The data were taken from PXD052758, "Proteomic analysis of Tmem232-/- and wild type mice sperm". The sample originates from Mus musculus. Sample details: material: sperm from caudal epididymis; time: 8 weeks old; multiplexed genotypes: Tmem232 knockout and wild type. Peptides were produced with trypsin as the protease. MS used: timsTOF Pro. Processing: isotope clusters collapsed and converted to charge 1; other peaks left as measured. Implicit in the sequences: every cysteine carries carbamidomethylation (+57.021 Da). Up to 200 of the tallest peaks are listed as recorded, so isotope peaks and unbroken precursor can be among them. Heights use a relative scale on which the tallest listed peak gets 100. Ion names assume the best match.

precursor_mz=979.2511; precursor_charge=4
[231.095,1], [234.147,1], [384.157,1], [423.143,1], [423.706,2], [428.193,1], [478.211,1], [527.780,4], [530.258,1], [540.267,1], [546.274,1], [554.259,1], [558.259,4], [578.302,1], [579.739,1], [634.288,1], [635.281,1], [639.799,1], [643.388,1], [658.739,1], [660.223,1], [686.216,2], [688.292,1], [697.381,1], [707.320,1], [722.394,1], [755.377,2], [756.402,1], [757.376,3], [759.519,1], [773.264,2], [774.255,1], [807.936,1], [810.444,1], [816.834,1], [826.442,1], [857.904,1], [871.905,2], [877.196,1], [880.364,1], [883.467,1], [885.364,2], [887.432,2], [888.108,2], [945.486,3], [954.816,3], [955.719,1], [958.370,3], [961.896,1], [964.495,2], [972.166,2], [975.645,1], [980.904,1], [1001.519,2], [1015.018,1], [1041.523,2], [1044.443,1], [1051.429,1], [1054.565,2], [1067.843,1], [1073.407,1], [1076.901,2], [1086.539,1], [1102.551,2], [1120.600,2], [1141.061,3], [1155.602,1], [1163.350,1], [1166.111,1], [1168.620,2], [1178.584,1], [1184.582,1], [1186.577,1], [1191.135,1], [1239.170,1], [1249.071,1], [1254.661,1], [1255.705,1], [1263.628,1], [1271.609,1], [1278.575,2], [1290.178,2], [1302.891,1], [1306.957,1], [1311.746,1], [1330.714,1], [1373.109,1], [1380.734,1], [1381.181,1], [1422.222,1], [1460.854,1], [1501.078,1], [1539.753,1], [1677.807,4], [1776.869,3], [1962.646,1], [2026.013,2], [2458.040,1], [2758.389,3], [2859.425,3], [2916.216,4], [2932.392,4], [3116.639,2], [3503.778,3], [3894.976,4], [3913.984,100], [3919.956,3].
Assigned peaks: [(3913.98, "parent"), (527.78, "y10++"), (558.26, "b5"), (1677.81, "b15"), (2758.39, "y25"), (1776.87, "b16"), (3503.78, "y31"), (945.49, "b17++"), (1168.62, "y31+++"), (887.43, "b23+++"), (1054.57, "y10"), (964.50, "y17++"), (1155.60, "y11"), (530.26, "a5"), (578.30, "y11++"), (1422.22, "b25-NH3++"), (1254.66, "y12")]
Putative IDs:
1. [-17.0265]-QEAVFEILDKPGETHVIPYEMLHVTPPMSAPDVLK [strong]
Monoisotopic mass: 3912.9682 Da; Source protein: Sulfide:quinone oxidoreductase, mitochondrial (Sqor, Q9R112); Protein's organism: Mus musculus